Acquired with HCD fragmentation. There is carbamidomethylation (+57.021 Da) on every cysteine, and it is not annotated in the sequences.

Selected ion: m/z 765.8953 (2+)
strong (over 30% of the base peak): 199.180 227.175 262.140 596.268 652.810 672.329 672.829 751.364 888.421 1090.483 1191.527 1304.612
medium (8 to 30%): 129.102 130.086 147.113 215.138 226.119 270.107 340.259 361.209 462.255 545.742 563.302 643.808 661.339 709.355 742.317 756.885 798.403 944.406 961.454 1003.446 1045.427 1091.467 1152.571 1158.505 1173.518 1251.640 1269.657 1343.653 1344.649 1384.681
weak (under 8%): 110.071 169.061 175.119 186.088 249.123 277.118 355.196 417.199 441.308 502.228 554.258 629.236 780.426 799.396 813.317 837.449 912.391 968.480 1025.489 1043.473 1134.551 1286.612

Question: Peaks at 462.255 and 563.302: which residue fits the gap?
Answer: Taking the difference yields 101.047, in agreement with threonine (T), residue mass 101.048.

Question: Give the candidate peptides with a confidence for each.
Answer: LIITSDHGMTTVDK
Estimated confidence: almost certain, 99%
Competing matches: none found

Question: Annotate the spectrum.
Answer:
| m/z | ion |
|---|---|
| 110.071 | imm(H) |
| 129.102 | y1-H2O |
| 130.086 | y1-NH3 |
| 147.113 | y1 |
| 199.180 | a2 |
| 215.138 | internal-IT |
| 227.175 | b2 |
| 262.140 | y2 |
| 340.259 | b3 |
| 361.209 | y3 |
| 417.199 | internal-ITSD |
| 441.308 | b4 |
| 462.255 | y4 |
| 502.228 | y9++ |
| 545.742 | y10++ |
| 563.302 | y5 |
| 596.268 | y11++ |
| 643.808 | y12-H2O++ |
| 652.810 | y12++ |
| 709.355 | y13++ |
| 751.364 | y7 |
| 756.885 | precursor-H2O++ |
| 780.426 | b7 |
| 837.449 | b8 |
| 888.421 | y8 |
| 968.480 | b9 |
| 1003.446 | y9 |
| 1090.483 | y10 |
| 1152.571 | b11-H2O |
| 1173.518 | y11-H2O |
| 1191.527 | y11 |
| 1251.640 | b12-H2O |
| 1269.657 | b12 |
| 1286.612 | y12-H2O |
| 1304.612 | y12 |
| 1384.681 | b13 |

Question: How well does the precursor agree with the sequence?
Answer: Computed m/z 765.8952, giving +0.1 ppm error.

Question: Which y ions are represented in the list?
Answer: y1, y2, y3, y4, y5, y7, y8, y9, y10, y11, y12 and y13.